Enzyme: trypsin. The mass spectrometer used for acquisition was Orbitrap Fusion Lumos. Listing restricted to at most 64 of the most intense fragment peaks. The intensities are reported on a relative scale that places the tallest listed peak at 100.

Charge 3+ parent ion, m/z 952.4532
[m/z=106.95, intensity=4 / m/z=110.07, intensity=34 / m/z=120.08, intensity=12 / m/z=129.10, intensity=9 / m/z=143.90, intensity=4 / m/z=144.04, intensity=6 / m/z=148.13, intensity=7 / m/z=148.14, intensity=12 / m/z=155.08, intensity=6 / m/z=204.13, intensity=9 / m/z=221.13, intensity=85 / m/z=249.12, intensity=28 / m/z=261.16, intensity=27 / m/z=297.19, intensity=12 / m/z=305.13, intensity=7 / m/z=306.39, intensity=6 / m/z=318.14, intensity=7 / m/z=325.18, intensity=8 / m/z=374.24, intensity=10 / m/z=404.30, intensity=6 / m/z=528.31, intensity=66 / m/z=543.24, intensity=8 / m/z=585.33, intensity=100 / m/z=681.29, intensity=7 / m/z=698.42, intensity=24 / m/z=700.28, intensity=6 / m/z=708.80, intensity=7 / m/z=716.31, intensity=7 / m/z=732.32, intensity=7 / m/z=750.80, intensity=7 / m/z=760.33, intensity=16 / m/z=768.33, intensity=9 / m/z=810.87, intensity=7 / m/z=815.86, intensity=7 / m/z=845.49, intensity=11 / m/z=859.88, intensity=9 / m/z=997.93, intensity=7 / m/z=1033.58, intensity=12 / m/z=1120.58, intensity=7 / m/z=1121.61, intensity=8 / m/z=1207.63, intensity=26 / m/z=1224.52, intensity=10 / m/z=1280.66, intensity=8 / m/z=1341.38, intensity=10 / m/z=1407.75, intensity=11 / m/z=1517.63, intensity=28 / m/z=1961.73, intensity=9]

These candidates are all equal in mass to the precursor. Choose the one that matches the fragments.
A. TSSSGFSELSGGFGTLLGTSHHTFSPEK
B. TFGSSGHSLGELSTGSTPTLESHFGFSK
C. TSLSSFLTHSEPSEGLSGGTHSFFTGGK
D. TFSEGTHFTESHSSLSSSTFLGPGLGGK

Answer: D
Matched b and y ions per candidate: 0 for A, 1 for B, 2 for C and 16 for D.

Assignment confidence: 99%
Annotation: y2 204.13 | y3 261.16 | y4 374.24 | y6 528.31 | y7 585.33 | y8 698.42 | y9 845.49 | y11 1033.58 | y12 1120.58 | y13 1207.63 | y15 1407.75 | b2 249.12 | b7 760.33 | b11 1224.52 | b12^2+ 681.29 | b14^2+ 768.33 | y1-18 129.10 | b3-18 318.14 | b14-18 1517.63 | b15-18^2+ 815.86 | a2 221.13 | internal GP 155.08 | internal LGPG 325.18 | imm. H 110.07 | imm. F 120.08